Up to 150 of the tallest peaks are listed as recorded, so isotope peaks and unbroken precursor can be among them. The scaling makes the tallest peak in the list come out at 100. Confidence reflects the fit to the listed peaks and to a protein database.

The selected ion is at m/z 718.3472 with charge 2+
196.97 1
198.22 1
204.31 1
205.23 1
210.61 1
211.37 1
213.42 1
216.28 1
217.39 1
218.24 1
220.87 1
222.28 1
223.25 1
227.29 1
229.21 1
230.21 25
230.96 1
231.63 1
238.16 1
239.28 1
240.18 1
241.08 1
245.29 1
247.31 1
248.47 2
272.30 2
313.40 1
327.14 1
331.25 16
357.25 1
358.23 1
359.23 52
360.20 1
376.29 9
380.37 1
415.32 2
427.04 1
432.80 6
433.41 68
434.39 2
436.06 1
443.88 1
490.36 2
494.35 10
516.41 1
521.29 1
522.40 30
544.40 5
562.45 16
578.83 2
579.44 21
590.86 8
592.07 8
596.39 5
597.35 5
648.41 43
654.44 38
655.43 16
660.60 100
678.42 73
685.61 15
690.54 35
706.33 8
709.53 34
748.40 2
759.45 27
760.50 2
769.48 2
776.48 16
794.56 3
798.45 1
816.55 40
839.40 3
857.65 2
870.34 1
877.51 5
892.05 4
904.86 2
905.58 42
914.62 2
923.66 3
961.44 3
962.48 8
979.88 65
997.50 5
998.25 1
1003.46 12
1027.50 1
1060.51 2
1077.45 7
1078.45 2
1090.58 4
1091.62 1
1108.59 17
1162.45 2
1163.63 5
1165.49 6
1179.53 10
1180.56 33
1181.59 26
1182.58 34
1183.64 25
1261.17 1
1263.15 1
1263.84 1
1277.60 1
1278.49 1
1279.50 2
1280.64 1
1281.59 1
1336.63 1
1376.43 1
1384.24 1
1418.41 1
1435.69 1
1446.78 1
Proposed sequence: [TMT6plex]-EYGS[Phospho]QEGK[TMT6plex] (confidence 0.99)
Formula: C53[13C]8H97N12[15N]2O23P
Precursor error: +0.1 ppm
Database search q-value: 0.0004
Peak assignments: 331.25: a1; 359.23: b1; 360.20: b1 isotope; 376.29: y1; 433.41: y2; 434.39: y2 isotope; 494.35: a2; 522.40: b2; 544.40: y3-H2O; 562.45: y3; 579.44: b3; 648.41: b4-H3PO4; 690.54: y4; 709.53: p-H2O++; 759.45: y5-H3PO4; 760.50: y5-H3PO4 isotope; 776.48: b5-H3PO4; 816.55: y6-H3PO4; 839.40: y5-H2O; 905.58: b6-H3PO4; 914.62: y6; 962.48: b7-H3PO4; 1003.46: b6; 1077.45: y7; 1078.45: y7 isotope

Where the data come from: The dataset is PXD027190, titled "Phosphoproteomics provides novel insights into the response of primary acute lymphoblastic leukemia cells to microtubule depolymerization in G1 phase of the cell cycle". The origin of the sample is Homo sapiens. Sample details: strain: ALL-5 primary acute lymphoblastic leukemia cells; material: cells (G1 phase, elutriated); health: acute lymphoblastic leukemia; medium: Iscove's Modified Dulbecco's Medium with supplements; extract: phosphopeptide enriched (TiO2 and Fe-NTA). Proteolytic enzyme: trypsin. Data were collected on Orbitrap Fusion Lumos. The fragment scans are low resolution (about ±0.5 m/z).